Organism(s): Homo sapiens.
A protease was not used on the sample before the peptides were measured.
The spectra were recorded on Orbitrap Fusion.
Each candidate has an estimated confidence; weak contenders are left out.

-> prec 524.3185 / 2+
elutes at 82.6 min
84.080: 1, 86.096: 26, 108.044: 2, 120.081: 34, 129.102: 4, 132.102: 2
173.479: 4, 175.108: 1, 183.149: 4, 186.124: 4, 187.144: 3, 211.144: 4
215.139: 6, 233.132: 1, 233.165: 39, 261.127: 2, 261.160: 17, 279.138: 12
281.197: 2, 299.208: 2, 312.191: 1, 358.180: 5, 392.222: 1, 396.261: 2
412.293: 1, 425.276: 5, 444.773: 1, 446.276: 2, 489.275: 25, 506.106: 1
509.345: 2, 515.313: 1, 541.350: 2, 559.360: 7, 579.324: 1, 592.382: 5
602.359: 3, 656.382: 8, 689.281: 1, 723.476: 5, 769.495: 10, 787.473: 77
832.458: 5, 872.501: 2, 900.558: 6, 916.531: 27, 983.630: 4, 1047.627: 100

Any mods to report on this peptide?
Yes, the peptide carries oxidation on M8.

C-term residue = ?
Leucine or isoleucine, L/I.

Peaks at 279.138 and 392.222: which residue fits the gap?
The difference is 113.084, which corresponds to leucine or isoleucine (L/I), residue mass 113.084.

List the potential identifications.
FIGKIPIM[Oxidation]L
Certainty: 99%

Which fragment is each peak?
84.080 Imm-K-NH3
86.096 Imm-L/I
120.081 Imm-F
132.102 y1
183.149 internal IP-CO
186.124 internal GK
211.144 internal IP
215.139 y2-CH4SO
233.165 a2
261.127 y2-H2O
261.160 b2
279.138 y2
299.208 internal IGK
358.180 internal PIM[Oxidation]
392.222 y3
396.261 internal GKIP
412.293 internal IGKI
425.276 y4-CH4SO
446.276 b4
489.275 y4
515.313 p-H2O++
541.350 b5-H2O
559.360 b5
602.359 y5
723.476 y7-CH4SO
769.495 b7
787.473 y7
900.558 y8
916.531 b8
1047.627 p

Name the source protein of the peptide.
DNA-directed RNA polymerase II subunit RPB2 (POLR2B, P30876), residues 148 to 156.

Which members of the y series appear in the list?
y1, y2, y3, y4, y5, y7 and y8.

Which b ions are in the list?
b2, b4, b5, b7 and b8.

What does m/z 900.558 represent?
Identity of m/z 900.558: y8 - the last 8 residues (IGKIPIML), charge 1+.